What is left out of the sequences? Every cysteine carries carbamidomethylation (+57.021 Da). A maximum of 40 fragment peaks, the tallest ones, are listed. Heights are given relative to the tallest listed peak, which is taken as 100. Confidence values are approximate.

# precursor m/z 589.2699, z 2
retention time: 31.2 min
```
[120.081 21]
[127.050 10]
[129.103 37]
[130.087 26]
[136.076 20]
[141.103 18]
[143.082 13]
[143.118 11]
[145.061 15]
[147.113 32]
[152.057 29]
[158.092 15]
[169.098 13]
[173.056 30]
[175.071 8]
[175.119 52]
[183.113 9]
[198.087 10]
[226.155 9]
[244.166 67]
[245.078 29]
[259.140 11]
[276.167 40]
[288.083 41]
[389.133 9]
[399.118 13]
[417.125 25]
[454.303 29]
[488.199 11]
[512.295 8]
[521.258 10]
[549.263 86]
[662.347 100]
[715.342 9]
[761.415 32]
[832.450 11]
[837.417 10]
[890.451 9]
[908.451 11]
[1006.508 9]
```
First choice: N[+0.9840]GDEVIGSETR (prob. 98%)
Mods: deamidation on N1
Formula: C46H76N14O22
Precursor mass error: -0.5 ppm
Share of listed intensity explained: 53%
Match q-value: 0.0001
Neutral mass: 1176.525 Da
Stretches of unproven order: N1-G2, G7-E9
What each peak is: 662.35 is y6, 549.26 is y5, 175.12 is y1, 288.08 is b3, 276.17 is y2, 761.42 is y7, 173.06 is b2, 245.08 is internal DE, 417.13 is b4, 145.06 is a2, 158.09 is y1-NH3, 399.12 is b4-H2O, 259.14 is y2-NH3, 890.45 is y8, 389.13 is a4

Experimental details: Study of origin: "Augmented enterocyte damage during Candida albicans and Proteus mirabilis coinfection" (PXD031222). The study's record names Candida albicans and Proteus mirabilis HI4320. Protease for the digest: trypsin. For these measurements the instrument was Q Exactive HF.